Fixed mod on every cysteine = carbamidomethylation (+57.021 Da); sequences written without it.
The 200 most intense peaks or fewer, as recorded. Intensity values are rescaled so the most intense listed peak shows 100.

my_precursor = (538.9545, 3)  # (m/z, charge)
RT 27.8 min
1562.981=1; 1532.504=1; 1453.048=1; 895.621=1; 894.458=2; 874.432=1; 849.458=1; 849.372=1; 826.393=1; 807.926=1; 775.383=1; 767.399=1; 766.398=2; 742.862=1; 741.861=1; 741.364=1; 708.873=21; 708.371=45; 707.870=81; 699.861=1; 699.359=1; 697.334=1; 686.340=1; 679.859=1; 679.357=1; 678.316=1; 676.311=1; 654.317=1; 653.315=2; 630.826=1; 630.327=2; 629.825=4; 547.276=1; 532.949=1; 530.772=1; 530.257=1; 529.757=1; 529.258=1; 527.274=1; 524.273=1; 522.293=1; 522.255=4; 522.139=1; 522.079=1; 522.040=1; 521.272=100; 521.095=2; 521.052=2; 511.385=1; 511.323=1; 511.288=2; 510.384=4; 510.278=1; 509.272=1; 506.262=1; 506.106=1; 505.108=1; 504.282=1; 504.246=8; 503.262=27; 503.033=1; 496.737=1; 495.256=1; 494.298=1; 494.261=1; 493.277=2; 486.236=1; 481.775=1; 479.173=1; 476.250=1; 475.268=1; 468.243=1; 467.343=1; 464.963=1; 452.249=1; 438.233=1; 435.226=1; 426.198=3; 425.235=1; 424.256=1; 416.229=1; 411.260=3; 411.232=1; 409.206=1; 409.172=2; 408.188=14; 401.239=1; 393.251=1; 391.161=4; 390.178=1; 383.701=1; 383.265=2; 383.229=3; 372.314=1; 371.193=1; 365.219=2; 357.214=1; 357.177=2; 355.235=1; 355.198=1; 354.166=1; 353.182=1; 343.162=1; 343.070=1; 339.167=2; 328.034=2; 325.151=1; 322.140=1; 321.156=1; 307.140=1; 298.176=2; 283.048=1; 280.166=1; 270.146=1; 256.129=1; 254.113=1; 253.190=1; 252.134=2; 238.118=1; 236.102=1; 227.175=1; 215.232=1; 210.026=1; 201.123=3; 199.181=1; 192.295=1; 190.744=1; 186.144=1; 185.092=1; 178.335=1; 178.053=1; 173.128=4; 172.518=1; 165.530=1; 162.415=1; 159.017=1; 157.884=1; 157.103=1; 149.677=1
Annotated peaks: 173.128 is a2; 201.123 is b2; 357.214 is b4; 383.701 is y6^2; 416.229 is b9-H2O^2; 425.235 is b9^2; 481.775 is b10^2; 506.262 is y4-H2O; 524.273 is y4; 532.949 is precursor-H2O^3; 629.825 is y11^2; 630.327 is y11^2 isotope; 630.826 is y11^2 2nd isotope; 653.315 is y5; 654.317 is y5 isotope; 679.357 is y12^2; 679.859 is y12^2 isotope; 699.359 is y13-NH3^2; 699.861 is y13-NH3^2 isotope; 707.870 is y13^2; 708.371 is y13^2 isotope; 708.873 is y13^2 2nd isotope; 766.398 is y6; 767.399 is y6 isotope; 807.926 is precursor^2; 849.458 is b9
First choice: SIGVAHANVIEYVDK
Assignment confidence: 0.90
Chemical formula: C72H115N19O23 | Monoisotopic mass: 1613.8413 Da | Precursor error: +0.2 ppm | Backbone bonds with an ion: 6 of 14 | Organism: Staphylococcus aureus | Observed mass: 1613.842 Da | Order not shown by the fragments: S1-I2, A5-V9, Y12-K15

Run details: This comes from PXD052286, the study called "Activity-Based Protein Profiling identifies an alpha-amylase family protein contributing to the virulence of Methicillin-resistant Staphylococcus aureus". Species: Staphylococcus aureus. Recorded for this sample: strain: USA300 JE2; material: cells; medium: tryptic soy agar with 100 mM MgCl2; time: 24 h growth; extract: streptavidin enrichment of probe-labelled proteins. Digestion enzyme: trypsin. How were the spectra acquired? On LTQ Orbitrap, using CID.